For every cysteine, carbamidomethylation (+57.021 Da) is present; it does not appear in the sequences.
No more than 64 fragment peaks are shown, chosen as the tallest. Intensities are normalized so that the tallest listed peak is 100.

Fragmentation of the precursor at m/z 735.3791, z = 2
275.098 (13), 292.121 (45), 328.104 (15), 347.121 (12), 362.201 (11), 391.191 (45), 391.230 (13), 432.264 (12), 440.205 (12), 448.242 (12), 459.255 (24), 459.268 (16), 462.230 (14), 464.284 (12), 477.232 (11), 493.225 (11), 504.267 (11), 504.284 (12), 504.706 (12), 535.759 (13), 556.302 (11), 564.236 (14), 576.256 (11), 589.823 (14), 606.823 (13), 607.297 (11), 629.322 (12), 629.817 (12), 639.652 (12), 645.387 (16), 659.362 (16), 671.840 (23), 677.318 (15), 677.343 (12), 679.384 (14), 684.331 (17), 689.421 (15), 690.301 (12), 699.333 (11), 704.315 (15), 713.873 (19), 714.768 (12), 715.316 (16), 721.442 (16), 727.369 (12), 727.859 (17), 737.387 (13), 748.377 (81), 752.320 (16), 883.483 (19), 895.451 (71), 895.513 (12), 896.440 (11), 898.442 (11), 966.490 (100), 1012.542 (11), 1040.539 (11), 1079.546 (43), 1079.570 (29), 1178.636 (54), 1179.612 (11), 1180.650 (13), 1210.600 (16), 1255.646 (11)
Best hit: YQVLAFATDADKK - 99%
PTMs: none; Share of listed intensity explained: 35%; Backbone bonds with an ion: 6 of 12; Measured neutral mass: 1468.744 Da
Fragment matches:
275.098 13 b2-NH3
292.121 45 none
328.104 15 none
347.121 12 none
362.201 11 none
391.191 45 b3
391.230 13 none
432.264 12 none
440.205 12 none
448.242 12 none
459.255 24 none
459.268 16 none
462.230 14 none
464.284 12 none
477.232 11 none
493.225 11 none
504.267 11 none
504.284 12 b4
504.706 12 none
535.759 13 none
556.302 11 none
564.236 14 none
576.256 11 none
589.823 14 y11²⁺
606.823 13 none
607.297 11 none
629.322 12 none
629.817 12 none
639.652 12 none
645.387 16 none
659.362 16 none
671.840 23 none
677.318 15 none
677.343 12 y6
679.384 14 none
684.331 17 none
689.421 15 none
690.301 12 none
699.333 11 none
704.315 15 none
713.873 19 none
714.768 12 none
715.316 16 none
721.442 16 none
727.369 12 none
727.859 17 none
737.387 13 none
748.377 81 y7
752.320 16 none
883.483 19 none
895.451 71 y8
895.513 12 none
896.440 11 none
898.442 11 none
966.490 100 y9
1012.542 11 none
1040.539 11 none
1079.546 43 none
1079.570 29 y10
1178.636 54 y11
1179.612 11 none
1180.650 13 none
1210.600 16 none
1255.646 11 none

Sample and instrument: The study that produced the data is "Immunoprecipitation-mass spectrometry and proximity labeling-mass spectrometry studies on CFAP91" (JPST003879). organism=Mus musculus. The study asks which proteins interact with or lie close to the radial spoke 3 protein CFAP91 in mouse testis and sperm. Testis lysates from wild-type mice and from Cfap91 knockout mice rescued with a CFAP91-BioID2-3xFLAG transgene were immunoprecipitated with anti-FLAG. Sperm from the same genotypes were biotin-labelled and streptavidin pull-downs were analysed by LC-MS/MS. Recorded for this sample: method: nanoLC-MS/MS, timsTOF Pro. Enzyme used for proteolysis: trypsin.